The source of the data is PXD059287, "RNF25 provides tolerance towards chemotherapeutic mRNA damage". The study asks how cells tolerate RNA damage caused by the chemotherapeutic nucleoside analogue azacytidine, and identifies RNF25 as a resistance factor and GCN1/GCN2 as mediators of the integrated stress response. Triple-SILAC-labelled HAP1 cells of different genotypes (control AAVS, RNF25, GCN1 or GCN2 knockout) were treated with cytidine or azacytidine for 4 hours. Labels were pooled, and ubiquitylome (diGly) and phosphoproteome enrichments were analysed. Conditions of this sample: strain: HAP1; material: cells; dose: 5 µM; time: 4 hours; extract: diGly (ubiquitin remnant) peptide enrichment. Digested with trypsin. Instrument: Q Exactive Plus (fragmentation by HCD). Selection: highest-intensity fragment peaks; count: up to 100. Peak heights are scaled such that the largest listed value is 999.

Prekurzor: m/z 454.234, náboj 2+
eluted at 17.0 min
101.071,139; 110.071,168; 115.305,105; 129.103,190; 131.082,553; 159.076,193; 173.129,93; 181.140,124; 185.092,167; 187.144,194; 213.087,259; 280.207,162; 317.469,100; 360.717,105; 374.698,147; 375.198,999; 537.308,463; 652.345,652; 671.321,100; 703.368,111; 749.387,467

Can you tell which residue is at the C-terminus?
R, that is, arginine.

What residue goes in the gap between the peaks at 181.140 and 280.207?
The step is 99.067; valine (V) has residue mass 99.068 and matches it.

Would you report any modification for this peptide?
Yes, it is modified: a heavy SILAC label on R8.

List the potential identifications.
SAPDQEVR(+6) (confidence 99%)

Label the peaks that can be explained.
375.20: y6^2
131.08: a2
749.39: y6
537.31: y4
213.09: internal PD
159.08: b2
185.09: internal PD-CO
280.21: y2
101.07: Imm-Q
181.14: y1

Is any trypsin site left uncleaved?
The peptide contains none.